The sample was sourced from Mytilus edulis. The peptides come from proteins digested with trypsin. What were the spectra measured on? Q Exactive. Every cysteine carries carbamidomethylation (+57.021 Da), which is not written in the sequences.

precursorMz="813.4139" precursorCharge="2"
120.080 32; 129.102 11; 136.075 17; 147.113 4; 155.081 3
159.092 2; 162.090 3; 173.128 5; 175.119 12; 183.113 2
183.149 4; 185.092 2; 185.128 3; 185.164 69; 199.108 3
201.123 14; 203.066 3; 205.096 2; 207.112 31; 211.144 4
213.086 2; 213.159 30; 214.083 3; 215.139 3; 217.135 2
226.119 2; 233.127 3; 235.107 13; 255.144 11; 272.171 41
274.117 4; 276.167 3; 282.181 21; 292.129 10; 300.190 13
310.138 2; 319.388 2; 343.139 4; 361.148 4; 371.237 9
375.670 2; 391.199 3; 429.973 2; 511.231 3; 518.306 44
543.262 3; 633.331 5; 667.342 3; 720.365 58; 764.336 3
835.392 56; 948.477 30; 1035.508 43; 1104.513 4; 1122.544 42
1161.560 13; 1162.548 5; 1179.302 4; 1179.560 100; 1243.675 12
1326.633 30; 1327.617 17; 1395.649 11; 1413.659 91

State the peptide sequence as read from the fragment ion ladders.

The precursor has m/z 813.4139 and charge 2+, which gives a neutral mass of 1624.813 Da.

y series, C-terminal end first, starting from the mass of water plus a proton (19.018):
y1 175.119: +156.101 = R
y2 272.171: +97.052 = P
y3 371.237: +99.066 = V
y4 518.306: +147.069 = F
y5 633.331: +115.025 = D
y6 720.365: +87.034 = S
y7 835.392: +115.027 = D
y8 948.477: +113.085 = L/I
y9 1035.508: +87.031 = S
y10 1122.544: +87.036 = S
y11 1179.560: +57.016 = G
y12 1326.633: +147.073 = F
y13 1413.659: +87.026 = S
From: last y ion; to: whole peptide (MH+); difference: 212.16 = maybe L/I + V; order not shown

b ladder as read from the N-terminus, with a proton (1.007) as the base:
b2 213.159: +212.152 = maybe L/I + V; order not shown
b3 300.190: +87.031 = S

Result: [gap 212.152]SFGSSLDSDFVPR, incomplete where a mass is shown. Leu and Ile weigh the same, so both are written L.

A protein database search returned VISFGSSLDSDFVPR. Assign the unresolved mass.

212.152: VI, 212.152 by calculation
The peptide's calculated mass is 1624.810 Da.

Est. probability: 0.99
Ion assignments: 120.08 [F immonium], 173.13 [internal IS-CO], 175.12 [y1], 183.11 [internal IS-H2O], 185.16 [a2], 201.12 [internal IS], 203.07 [internal DS], 205.10 [internal FG], 207.11 [internal SF-CO], 213.16 [b2], 235.11 [internal SF], 255.14 [y2-NH3], 272.17 [y2], 274.12 [internal SFG-H2O], 282.18 [b3-H2O], 292.13 [internal SFG], 300.19 [b3], 371.24 [y3], 518.31 [y4], 633.33 [y5], 720.37 [y6], 835.39 [y7], 948.48 [y8], 1035.51 [y9], 1122.54 [y10], 1161.56 [y11-H2O], 1179.56 [y11], 1326.63 [y12], 1395.65 [y13-H2O], 1413.66 [y13]